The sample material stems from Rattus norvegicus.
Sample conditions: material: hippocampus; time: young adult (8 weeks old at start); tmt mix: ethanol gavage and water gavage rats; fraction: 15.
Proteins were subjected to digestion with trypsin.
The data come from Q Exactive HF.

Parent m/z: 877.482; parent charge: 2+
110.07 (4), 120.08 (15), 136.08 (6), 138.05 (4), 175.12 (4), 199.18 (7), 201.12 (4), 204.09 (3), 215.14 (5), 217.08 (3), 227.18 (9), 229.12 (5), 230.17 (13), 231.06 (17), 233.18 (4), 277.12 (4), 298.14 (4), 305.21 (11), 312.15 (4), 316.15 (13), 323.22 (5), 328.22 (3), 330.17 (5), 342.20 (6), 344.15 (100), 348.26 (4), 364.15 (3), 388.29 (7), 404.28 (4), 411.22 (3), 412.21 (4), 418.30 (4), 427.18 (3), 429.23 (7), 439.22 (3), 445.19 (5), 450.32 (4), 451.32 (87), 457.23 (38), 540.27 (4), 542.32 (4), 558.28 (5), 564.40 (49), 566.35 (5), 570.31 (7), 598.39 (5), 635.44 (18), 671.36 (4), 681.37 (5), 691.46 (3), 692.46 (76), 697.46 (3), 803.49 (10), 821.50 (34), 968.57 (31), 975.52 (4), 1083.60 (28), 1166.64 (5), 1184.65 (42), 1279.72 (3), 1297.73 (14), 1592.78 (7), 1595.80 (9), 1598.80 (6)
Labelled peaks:
mz,ion
120.08,imm(F)
199.18,int. LL-CO
201.12,int. DL-CO
215.14,int. LT
217.08,int. TD
227.18,int. LL
229.12,int. DL
231.06,b2
277.12,int. FE
305.21,tag ion
312.15,int. LTD-H2O
316.15,a3
328.22,int. LLT
330.17,int. LTD
342.20,int. DLL
344.15,b3
364.15,int. TDF
429.23,a4
439.22,b4-H2O
451.32,y1
457.23,b4
542.32,a5
564.40,y2
570.31,b5
635.44,y3
671.36,b6
692.46,y4
803.49,y5-H2O
821.50,y5
968.57,y6
1083.60,y7
1166.64,y8-H2O
1184.65,y8
1279.72,y9-H2O
1297.73,y9
Interpretation: DDLLLTDFEGALK(+304.21) (prob. 99%)
Modified residues: a TMTpro tag on K13 | Monoisotopic mass: 1752.9470 Da | Cleavages seen: 11 of 12